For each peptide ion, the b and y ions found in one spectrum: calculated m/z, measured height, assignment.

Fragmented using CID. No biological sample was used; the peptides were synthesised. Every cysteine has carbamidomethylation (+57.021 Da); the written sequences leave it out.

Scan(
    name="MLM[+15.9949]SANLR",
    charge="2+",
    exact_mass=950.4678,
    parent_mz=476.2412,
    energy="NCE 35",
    peaks={
    175.1190: (5, "y1"),
    237.1452: (1, "y4++"),
    245.1318: (23, "b2"),
    288.2030: (5, "y2"),
    354.1789: (31, "y6++"),
    392.1672: (21, "b3"),
    402.2459: (13, "y3"),
    410.7209: (29, "y7++"),
    473.2831: (1, "y4"),
    550.2364: (4, "b5"),
    560.3151: (65, "y5"),
    664.2793: (2, "b6"),
    707.3505: (100, "y6"),
    777.3633: (3, "b7"),
    820.4346: (9, "y7")
}
)

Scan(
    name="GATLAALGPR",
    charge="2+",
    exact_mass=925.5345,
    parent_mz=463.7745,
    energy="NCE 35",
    peaks={
    175.1190: (3, "y1"),
    230.1135: (5, "b3"),
    257.1608: (1, "y5++"),
    272.1717: (27, "y2"),
    292.6794: (1, "y6++"),
    329.1932: (100, "y3"),
    343.1976: (9, "b4"),
    349.2214: (2, "y7++"),
    399.7452: (22, "y8++"),
    414.2347: (18, "b5"),
    435.2638: (3, "y9++"),
    442.2773: (27, "y4"),
    485.2718: (18, "b6"),
    513.3143: (34, "y5"),
    584.3515: (40, "y6"),
    598.3559: (76, "b7"),
    655.3774: (26, "b8"),
    697.4355: (8, "y7"),
    752.4301: (1, "b9"),
    798.4832: (2, "y8"),
    869.5203: (1, "y9")
}
)

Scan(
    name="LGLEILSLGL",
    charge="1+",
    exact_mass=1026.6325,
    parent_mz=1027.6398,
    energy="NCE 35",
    peaks={
    413.2395: (3, "b4"),
    502.3235: (2, "y5"),
    526.3235: (10, "b5"),
    615.4076: (3, "y6"),
    639.4076: (18, "b6"),
    726.4396: (27, "b7"),
    744.4502: (1, "y7"),
    839.5237: (40, "b8"),
    857.5342: (1, "y8"),
    896.5452: (100, "b9"),
    914.5557: (8, "y9")
}
)

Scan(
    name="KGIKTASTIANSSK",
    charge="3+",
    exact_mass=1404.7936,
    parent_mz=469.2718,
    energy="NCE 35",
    peaks={
    147.1128: (3, "y1"),
    161.0921: (1, "y3++"),
    186.1237: (2, "b2"),
    214.1550: (1, "b4++"),
    218.1135: (1, "y4++"),
    234.1448: (3, "y2"),
    253.6321: (1, "y5++"),
    264.6788: (1, "b5++"),
    299.2078: (9, "b3"),
    300.1974: (5, "b6++"),
    310.1741: (12, "y6++"),
    321.1768: (9, "y3"),
    343.7134: (2, "b7++"),
    360.6980: (6, "y7++"),
    394.2372: (6, "b8++"),
    404.2140: (4, "y8++"),
    427.3027: (14, "b4"),
    435.2198: (27, "y4"),
    439.7325: (4, "y9++"),
    450.7793: (13, "b9++"),
    486.2979: (3, "b10++"),
    490.2564: (2, "y10++"),
    506.2569: (99, "y5"),
    528.3504: (3, "b5"),
    543.3193: (7, "b11++"),
    554.3038: (14, "y11++"),
    586.8353: (4, "b12++"),
    599.3875: (8, "b6"),
    610.8459: (9, "y12++"),
    619.3409: (51, "y6"),
    630.3513: (40, "b13++"),
    639.3566: (100, "y13++"),
    686.4196: (5, "b7"),
    720.3887: (17, "y7"),
    787.4672: (7, "b8"),
    807.4207: (11, "y8"),
    878.4578: (3, "y9"),
    900.5513: (1, "b9"),
    971.5884: (1, "b10"),
    979.5055: (5, "y10"),
    1107.6005: (1, "y11")
}
)

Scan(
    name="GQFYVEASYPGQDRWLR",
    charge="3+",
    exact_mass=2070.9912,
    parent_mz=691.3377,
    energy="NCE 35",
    peaks={
    288.2030: (2, "y2"),
    315.6954: (3, "y4++"),
    333.1557: (11, "b3"),
    373.2088: (1, "y5++"),
    437.2381: (1, "y6++"),
    465.7488: (1, "y7++"),
    474.2823: (1, "y3"),
    496.2191: (6, "b4"),
    514.2752: (17, "y8++"),
    595.2875: (29, "b5"),
    595.8069: (29, "y9++"),
    639.3229: (23, "y10++"),
    674.8415: (22, "y11++"),
    724.3301: (6, "b6"),
    739.3628: (55, "y12++"),
    788.8970: (42, "y13++"),
    795.3672: (7, "b7"),
    870.4286: (57, "y14++"),
    873.4689: (1, "y6"),
    882.3992: (5, "b8"),
    892.9050: (1, "b15++"),
    930.4904: (1, "y7"),
    943.9628: (100, "y15++"),
    1007.9921: (1, "y16++"),
    1027.5432: (3, "y8"),
    1045.4625: (3, "b9"),
    1142.5153: (1, "b10"),
    1199.5367: (1, "b11")
}
)

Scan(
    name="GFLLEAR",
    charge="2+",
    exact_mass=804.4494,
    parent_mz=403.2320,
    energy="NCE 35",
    peaks={
    175.1190: (2, "y1"),
    205.0972: (40, "b2"),
    246.1561: (11, "y2"),
    301.1870: (31, "y5++"),
    318.1812: (64, "b3"),
    375.1987: (50, "y3"),
    431.2653: (24, "b4"),
    488.2827: (100, "y4"),
    560.3079: (8, "b5"),
    601.3668: (88, "y5"),
    631.3450: (3, "b6")
}
)

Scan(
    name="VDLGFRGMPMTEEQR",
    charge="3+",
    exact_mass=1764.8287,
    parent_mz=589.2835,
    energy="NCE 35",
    peaks={
    175.1190: (1, "y1"),
    215.1026: (9, "b2"),
    281.1350: (1, "y4++"),
    303.1775: (3, "y2"),
    328.1867: (8, "b3"),
    331.6588: (6, "y5++"),
    344.6925: (1, "b6++"),
    373.2032: (2, "b7++"),
    385.2082: (2, "b4"),
    397.1791: (1, "y6++"),
    432.2201: (7, "y3"),
    438.7234: (41, "b8++"),
    445.7055: (45, "y7++"),
    487.2498: (6, "b9++"),
    539.7365: (3, "y9++"),
    552.7701: (13, "b10++"),
    561.2627: (20, "y4"),
    603.2939: (4, "b11++"),
    617.7870: (5, "y10++"),
    662.3104: (20, "y5"),
    667.8152: (3, "b12++"),
    688.3777: (2, "b6"),
    691.3212: (10, "y11++"),
    719.8319: (62, "y12++"),
    732.3365: (4, "b13++"),
    745.3992: (7, "b7"),
    776.3740: (100, "y13++"),
    793.3509: (4, "y6"),
    796.3658: (3, "b14++"),
    833.8875: (26, "y14++"),
    876.4396: (31, "b8"),
    890.4036: (33, "y7"),
    973.4924: (1, "b9"),
    1021.4442: (1, "y8"),
    1078.4656: (1, "y9"),
    1104.5328: (2, "b10"),
    1205.5806: (1, "b11")
}
)

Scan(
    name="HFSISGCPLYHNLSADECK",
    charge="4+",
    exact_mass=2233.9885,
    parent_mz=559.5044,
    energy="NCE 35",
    peaks={
    243.1290: (1, "b4++"),
    276.1101: (1, "y4++"),
    285.1346: (1, "b2"),
    286.6450: (1, "b5++"),
    307.1435: (1, "y2"),
    311.6287: (1, "y5++"),
    315.1557: (3, "b6++"),
    355.1447: (2, "y6++"),
    358.4942: (1, "y9+++"),
    372.1666: (2, "b3"),
    395.1711: (18, "b7++"),
    436.1860: (1, "y3"),
    443.6974: (2, "b8++"),
    450.5433: (1, "y11+++"),
    485.2507: (4, "b4"),
    500.2395: (6, "b9++"),
    509.5785: (4, "b13+++"),
    536.2378: (7, "y13+++"),
    537.2377: (5, "y9++"),
    538.5892: (11, "b14+++"),
    551.2130: (9, "y4"),
    555.2449: (1, "y14+++"),
    562.2682: (1, "b15+++"),
    572.2827: (7, "b5"),
    581.7711: (1, "b10++"),
    600.6105: (1, "b16+++"),
    618.7693: (3, "y10++"),
    622.2501: (5, "y5"),
    629.3042: (4, "b6"),
    643.6247: (1, "b17+++"),
    650.3006: (1, "b11++"),
    675.3113: (4, "y11++"),
    696.9683: (2, "b18+++"),
    699.9838: (1, "y18+++"),
    707.3221: (3, "b12++"),
    709.2821: (4, "y6"),
    723.8377: (100, "y12++"),
    763.8641: (2, "b13++"),
    789.3348: (12, "b7"),
    803.8531: (2, "y13++"),
    807.3801: (2, "b14++"),
    822.3662: (1, "y7"),
    832.3638: (2, "y14++"),
    842.8987: (1, "b15++"),
    875.8798: (1, "y15++"),
    886.3876: (1, "b8"),
    900.4121: (1, "b16++"),
    932.4218: (1, "y16++"),
    936.4091: (1, "y8"),
    964.9334: (1, "b17++"),
    999.4717: (1, "b9"),
    1049.4720: (1, "y18++"),
    1073.4680: (1, "y9")
}
)

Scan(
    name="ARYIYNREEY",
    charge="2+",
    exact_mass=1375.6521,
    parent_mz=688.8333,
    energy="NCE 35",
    peaks={
    228.1455: (9, "b2"),
    311.1237: (1, "y2"),
    334.1818: (1, "b5++"),
    391.2032: (4, "b6++"),
    391.2088: (4, "b3"),
    437.1905: (1, "y6++"),
    440.1664: (2, "y3"),
    469.2538: (32, "b7++"),
    493.7325: (1, "y7++"),
    504.2929: (22, "b4"),
    533.7751: (42, "b8++"),
    575.2642: (4, "y8++"),
    596.2675: (7, "y4"),
    598.2964: (100, "b9++"),
    653.3148: (11, "y9++"),
    667.3562: (23, "b5"),
    710.3104: (18, "y5"),
    781.3992: (12, "b6"),
    873.3737: (44, "y6"),
    937.5002: (1, "b7"),
    986.4578: (26, "y7"),
    1066.5428: (1, "b8"),
    1149.5211: (47, "y8"),
    1195.5854: (1, "b9")
}
)

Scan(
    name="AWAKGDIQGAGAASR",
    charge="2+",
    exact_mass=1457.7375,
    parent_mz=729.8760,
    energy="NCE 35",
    peaks={
    258.1237: (10, "b2"),
    262.1510: (2, "y2"),
    295.1562: (1, "y7++"),
    329.1608: (7, "b3"),
    333.1881: (2, "y3"),
    359.1855: (1, "y8++"),
    404.2252: (2, "y4"),
    415.7276: (1, "y9++"),
    457.2558: (3, "b4"),
    461.2467: (12, "y5"),
    464.2378: (1, "b9++"),
    473.2411: (1, "y10++"),
    501.7518: (1, "y11++"),
    514.2772: (4, "b5"),
    528.2671: (1, "b11++"),
    532.2838: (5, "y6"),
    563.7856: (1, "b12++"),
    565.7993: (47, "y12++"),
    589.3052: (28, "y7"),
    599.3042: (1, "b13++"),
    601.3178: (63, "y13++"),
    629.3042: (16, "b6"),
    694.3575: (10, "y14++"),
    717.3638: (28, "y8"),
    742.3882: (7, "b7"),
    830.4479: (32, "y9"),
    870.4468: (8, "b8"),
    927.4683: (2, "b9"),
    945.4749: (15, "y10"),
    998.5054: (5, "b10"),
    1002.4963: (100, "y11"),
    1055.5269: (1, "b11"),
    1126.5640: (3, "b12"),
    1130.5913: (13, "y12"),
    1197.6011: (2, "b13"),
    1201.6284: (10, "y13"),
    1284.6332: (1, "b14"),
    1387.7076: (1, "y14")
}
)

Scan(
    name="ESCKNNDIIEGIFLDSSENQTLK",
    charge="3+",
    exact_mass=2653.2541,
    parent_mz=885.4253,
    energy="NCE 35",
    peaks={
    260.1969: (4, "y2"),
    302.1767: (1, "y5++"),
    310.1288: (2, "b5++"),
    361.2445: (17, "y3"),
    367.1503: (1, "b6++"),
    410.2140: (2, "y7++"),
    481.2058: (4, "b8++"),
    489.3031: (13, "y4"),
    505.2075: (3, "b4"),
    511.2435: (3, "y9++"),
    537.7479: (8, "b9++"),
    602.2692: (12, "b10++"),
    603.3461: (38, "y5"),
    619.2504: (7, "b5"),
    630.7799: (13, "b11++"),
    641.3197: (10, "y11++"),
    687.3219: (44, "b12++"),
    726.3724: (14, "y13++"),
    732.3887: (41, "y6"),
    733.2933: (19, "b6"),
    760.8561: (29, "b13++"),
    790.8937: (17, "y14++"),
    817.3981: (56, "b14++"),
    819.4207: (63, "y7"),
    847.4358: (28, "y15++"),
    848.3203: (37, "b7"),
    874.9116: (79, "b15++"),
    906.4527: (47, "y8"),
    918.4276: (14, "b16++"),
    961.4044: (21, "b8"),
    961.4913: (21, "y17++"),
    961.9437: (21, "b17++"),
    1018.5128: (20, "y18++"),
    1021.4796: (82, "y9"),
    1026.4650: (41, "b18++"),
    1074.4884: (16, "b9"),
    1075.5342: (16, "y19++"),
    1083.4865: (21, "b19++"),
    1134.5637: (38, "y10"),
    1139.5817: (15, "y20++"),
    1147.5157: (56, "b20++"),
    1198.0396: (17, "b21++"),
    1203.5310: (14, "b10"),
    1254.5815: (100, "b22++"),
    1260.5525: (3, "b11"),
    1281.6321: (33, "y11"),
    1373.6366: (15, "b12"),
    1394.7162: (2, "y12"),
    1451.7377: (5, "y13"),
    1520.7050: (4, "b13"),
    1580.7803: (1, "y14"),
    1633.7891: (2, "b14"),
    1748.8159: (1, "b15")
}
)

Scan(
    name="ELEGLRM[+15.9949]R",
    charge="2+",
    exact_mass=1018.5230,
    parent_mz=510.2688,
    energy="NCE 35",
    peaks={
    175.1190: (1, "y1"),
    243.1339: (1, "b2"),
    296.1734: (1, "y4++"),
    322.1544: (1, "y2"),
    324.6841: (4, "y5++"),
    372.1765: (1, "b3"),
    389.2054: (1, "y6++"),
    423.2129: (1, "b7++"),
    429.1980: (1, "b4"),
    445.7475: (5, "y7++"),
    478.2555: (100, "y3"),
    542.2820: (1, "b5"),
    591.3395: (1, "y4"),
    648.3610: (1, "y5"),
    698.3832: (1, "b6"),
    777.4036: (1, "y6"),
    845.4186: (1, "b7"),
    890.4877: (1, "y7")
}
)